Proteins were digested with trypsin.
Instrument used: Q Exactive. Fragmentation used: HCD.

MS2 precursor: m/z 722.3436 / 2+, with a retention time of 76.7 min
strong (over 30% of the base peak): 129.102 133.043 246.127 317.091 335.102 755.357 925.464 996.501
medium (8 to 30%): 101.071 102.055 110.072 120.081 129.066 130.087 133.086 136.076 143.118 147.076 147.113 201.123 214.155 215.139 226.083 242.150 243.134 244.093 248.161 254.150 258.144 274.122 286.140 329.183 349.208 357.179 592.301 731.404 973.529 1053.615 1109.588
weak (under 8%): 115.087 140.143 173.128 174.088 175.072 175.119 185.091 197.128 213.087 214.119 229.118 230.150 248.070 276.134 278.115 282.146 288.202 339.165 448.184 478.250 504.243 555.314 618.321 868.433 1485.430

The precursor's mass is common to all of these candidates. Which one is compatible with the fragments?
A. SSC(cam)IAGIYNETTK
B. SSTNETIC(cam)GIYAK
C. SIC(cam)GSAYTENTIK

A (SSC(cam)IAGIYNETTK). In terms of matched b and y ions, the counts are 11 for A, 3 for B and 3 for C.

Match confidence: very high, 99%
Fragment matches:
* 133.043 = immonium C(cam)
* 129.102 = y1-H2O
* 996.501 = y9
* 925.464 = y8
* 317.091 = b3-H2O
* 335.102 = b3
* 246.127 = internal C(cam)I-CO
* 755.357 = y6
* 244.093 = internal NE
* 226.083 = internal NE-H2O
* 1109.588 = y10
* 349.208 = y3
* 136.076 = immonium Y
* 274.122 = internal C(cam)I
* 147.113 = y1
* 101.071 = internal AG-CO
* 248.161 = y2
* 129.066 = internal AG
* 147.076 = a2
* 242.150 = internal IAG
* 102.055 = immonium E
* 130.087 = y1-NH3
* 175.072 = b2
* 448.184 = b4
* 478.250 = y4
* 230.150 = y2-H2O
* 278.115 = internal YN
* 248.070 = internal SC(cam)